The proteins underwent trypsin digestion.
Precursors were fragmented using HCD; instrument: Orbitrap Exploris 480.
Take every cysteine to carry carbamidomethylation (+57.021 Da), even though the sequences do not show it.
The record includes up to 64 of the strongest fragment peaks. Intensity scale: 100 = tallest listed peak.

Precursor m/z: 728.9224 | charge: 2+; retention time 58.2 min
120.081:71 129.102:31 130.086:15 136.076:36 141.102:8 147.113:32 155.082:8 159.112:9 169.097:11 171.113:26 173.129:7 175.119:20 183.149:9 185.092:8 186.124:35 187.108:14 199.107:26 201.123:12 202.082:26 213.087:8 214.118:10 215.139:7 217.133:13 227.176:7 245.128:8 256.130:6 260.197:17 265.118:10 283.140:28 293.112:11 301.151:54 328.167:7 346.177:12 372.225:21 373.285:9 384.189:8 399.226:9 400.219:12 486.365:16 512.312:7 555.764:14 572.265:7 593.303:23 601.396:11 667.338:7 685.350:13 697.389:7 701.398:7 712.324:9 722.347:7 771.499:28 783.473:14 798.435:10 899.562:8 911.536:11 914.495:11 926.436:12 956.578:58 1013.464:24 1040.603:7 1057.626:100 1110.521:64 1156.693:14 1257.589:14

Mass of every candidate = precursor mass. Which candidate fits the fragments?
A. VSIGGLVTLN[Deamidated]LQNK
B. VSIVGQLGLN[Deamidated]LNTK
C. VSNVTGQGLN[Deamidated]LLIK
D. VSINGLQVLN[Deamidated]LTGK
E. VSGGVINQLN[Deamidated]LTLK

The answer is C. Matched fragment ions of the b and y series: 2 for A, 2 for B, 13 for C, 2 for D and 7 for E.

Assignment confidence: 99%
Assigned peaks:
ion	m/z
y1 +K	147.113
y2 +I	260.197
y3 +L	373.285
y4 +L	486.365
y5 +N[Deamidated]	601.396
y7 +GL	771.499
y8 +Q	899.562
y9 +G	956.578
y10 +T	1057.626
y11 +V	1156.693
b2 +VS	187.108
b3 +N	301.151
b4 +V	400.219
y1-H2O	129.102
y1-NH3	130.086
y10-NH3	1040.603
b2-H2O	169.097
b3-H2O	283.140
a2	159.112
a4	372.225
GLN[Deamidated]L internal	399.226